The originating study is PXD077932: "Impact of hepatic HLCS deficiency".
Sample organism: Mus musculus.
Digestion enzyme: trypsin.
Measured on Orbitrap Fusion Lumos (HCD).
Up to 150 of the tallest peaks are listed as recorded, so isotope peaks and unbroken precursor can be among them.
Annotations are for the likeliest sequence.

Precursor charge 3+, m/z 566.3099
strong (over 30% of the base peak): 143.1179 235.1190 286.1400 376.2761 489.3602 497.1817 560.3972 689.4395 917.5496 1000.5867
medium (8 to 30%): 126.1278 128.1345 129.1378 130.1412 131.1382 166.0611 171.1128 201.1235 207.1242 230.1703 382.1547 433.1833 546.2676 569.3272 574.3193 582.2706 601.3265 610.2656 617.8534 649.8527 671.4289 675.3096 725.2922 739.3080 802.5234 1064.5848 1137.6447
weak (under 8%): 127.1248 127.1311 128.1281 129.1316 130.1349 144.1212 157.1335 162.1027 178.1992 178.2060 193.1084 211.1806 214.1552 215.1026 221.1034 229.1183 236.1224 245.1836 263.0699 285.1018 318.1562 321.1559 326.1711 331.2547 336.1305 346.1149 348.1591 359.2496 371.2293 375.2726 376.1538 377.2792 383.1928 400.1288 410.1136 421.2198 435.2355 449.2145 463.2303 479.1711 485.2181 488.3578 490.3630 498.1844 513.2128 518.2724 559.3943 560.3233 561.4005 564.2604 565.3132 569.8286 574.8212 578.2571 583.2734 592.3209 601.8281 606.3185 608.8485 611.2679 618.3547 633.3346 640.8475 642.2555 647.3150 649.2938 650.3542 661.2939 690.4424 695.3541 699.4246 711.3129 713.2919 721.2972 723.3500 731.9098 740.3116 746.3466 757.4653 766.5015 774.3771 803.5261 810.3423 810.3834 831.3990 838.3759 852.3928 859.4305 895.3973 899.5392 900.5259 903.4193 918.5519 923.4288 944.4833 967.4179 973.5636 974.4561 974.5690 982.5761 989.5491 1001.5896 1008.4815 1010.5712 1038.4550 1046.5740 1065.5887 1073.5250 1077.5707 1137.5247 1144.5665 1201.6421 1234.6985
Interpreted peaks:
376.2761 → y1
489.3602 → y2
245.1836 → y2²⁺
560.3972 → y3
689.4395 → y4
802.5234 → y5
917.5496 → y6
1064.5848 → y7
1201.6421 → y8
601.3265 → y8²⁺
649.8527 → y9²⁺
171.1128 → b2
286.1400 → b3
633.3346 → b6
895.3973 → b8
1008.4815 → b9
1137.5247 → b10
359.2496 → y1-NH3
671.4289 → y4-H2O
899.5392 → y6-H2O
900.5259 → y6-NH3
1000.5867 → y7-CH4SO
1046.5740 → y7-H2O
1137.6447 → y8-CH4SO
569.3272 → y8-CH4SO²⁺
592.3209 → y8-H2O²⁺
1234.6985 → y9-CH4SO
617.8534 → y9-CH4SO²⁺
640.8475 → y9-H2O²⁺
831.3990 → b8-CH4SO
944.4833 → b9-CH4SO
1073.5250 → b10-CH4SO
1144.5665 → b11-CH4SO
143.1179 → a2
201.1235 → int(DI-CO)
207.1242 → int(PH-CO)
215.1026 → int(VD)
229.1183 → int(DI)
235.1190 → int(PH)
263.0699 → int(M(ox)D)
285.1018 → int(HM(ox))
326.1711 → int(DIP)
376.1538 → int(M(ox)DI)
382.1547 → int(PHM(ox))
400.1288 → int(HM(ox)D)
463.2303 → int(DIPH)
497.1817 → int(PHM(ox)D)
513.2128 → int(HM(ox)DI)
610.2656 → int(PHM(ox)DI)
739.3080 → int(PHM(ox)DIE)
230.1703 → whole tag
126.1278 → reporter ion
127.1248 → reporter ion
127.1311 → reporter ion
128.1281 → reporter ion
128.1345 → reporter ion
129.1316 → reporter ion
129.1378 → reporter ion
130.1349 → reporter ion
130.1412 → reporter ion
131.1382 → reporter ion
144.1212 → a2 13C
236.1224 → int(PH) 13C
377.2792 → y1 13C
490.3630 → y2 13C
498.1844 → int(PHM(ox)D) 13C
561.4005 → y3 13C
569.8286 → y8-CH4SO²⁺ 13C
601.8281 → y8²⁺ 13C
611.2679 → int(PHM(ox)DI) 13C
618.3547 → y9-CH4SO²⁺ 13C
650.3542 → y9²⁺ 13C
690.4424 → y4 13C
740.3116 → int(PHM(ox)DIE) 13C
803.5261 → y5 13C
918.5519 → y6 13C
1001.5896 → y7-CH4SO 13C
1065.5887 → y7 13C
Possible sequences: {"AVDIPHM(ox)DIEALK(tmt)": "99%"}
Error: +0.6 ppm
Share of listed intensity explained: 80%
Bonds covered: 11 of 12
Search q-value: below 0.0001
Protein match: Large ribosomal subunit protein uL1 (Rpl10a, P53026)
Location: 79-91
Taxon: Mus musculus
Precursor neutral mass: 1695.908 Da